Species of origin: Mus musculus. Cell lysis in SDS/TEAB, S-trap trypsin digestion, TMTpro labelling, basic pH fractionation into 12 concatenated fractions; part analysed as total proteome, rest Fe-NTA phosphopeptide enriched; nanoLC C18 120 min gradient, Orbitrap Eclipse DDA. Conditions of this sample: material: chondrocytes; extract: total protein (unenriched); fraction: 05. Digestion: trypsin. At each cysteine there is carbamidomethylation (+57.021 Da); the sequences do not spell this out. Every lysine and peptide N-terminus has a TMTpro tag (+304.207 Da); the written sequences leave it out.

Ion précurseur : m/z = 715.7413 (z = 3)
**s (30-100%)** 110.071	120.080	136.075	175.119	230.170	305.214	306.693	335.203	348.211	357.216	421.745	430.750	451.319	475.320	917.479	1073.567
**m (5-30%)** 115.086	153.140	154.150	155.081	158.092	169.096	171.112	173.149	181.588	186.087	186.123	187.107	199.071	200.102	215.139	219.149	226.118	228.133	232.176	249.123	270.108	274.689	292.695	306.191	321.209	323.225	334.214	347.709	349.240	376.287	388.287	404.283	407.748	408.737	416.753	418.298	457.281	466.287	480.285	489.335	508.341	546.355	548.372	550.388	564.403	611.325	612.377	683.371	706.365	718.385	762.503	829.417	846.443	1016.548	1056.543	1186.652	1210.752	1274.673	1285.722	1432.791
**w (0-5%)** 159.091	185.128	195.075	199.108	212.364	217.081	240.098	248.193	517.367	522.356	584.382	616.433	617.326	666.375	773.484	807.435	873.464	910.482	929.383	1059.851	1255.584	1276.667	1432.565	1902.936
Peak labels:
348.211: b4-H2O^2+
357.216: b4^2+
1073.567: y11
475.320: b2
110.071: H immonium
305.214: intact tag
421.745: b5-H2O^2+
306.693: b3^2+
175.119: y1
430.750: b5^2+
120.080: F immonium
917.479: y9
1186.652: y12
404.283: b1
480.285: b6^2+
846.443: y8
1285.722: y13
612.377: b3
376.287: a1
718.385: y7
158.092: y1-NH3
1016.548: y10
249.123: int TF
829.417: y8-NH3
171.112: int IG
200.102: int AQ
1056.543: y11-NH3
1432.791: y14
228.133: int QV
186.087: int QG
584.382: a3
Putative peptide: VAHTFVIGVAQGTQVTGR
Reliability: confident, 99%
Chemical formula: C89[13C]7H158N26[15N]2O27; Monoisotopic mass: 2144.2027 Da; Bond coverage: 12 of 17; From protein: Proliferation-associated protein 2G4 (Pa2g4, P50580); Protein positions: 121-138; Species: Mus musculus; Measured neutral mass: 2144.202 Da; Peptide ends: one end was not made by the enzyme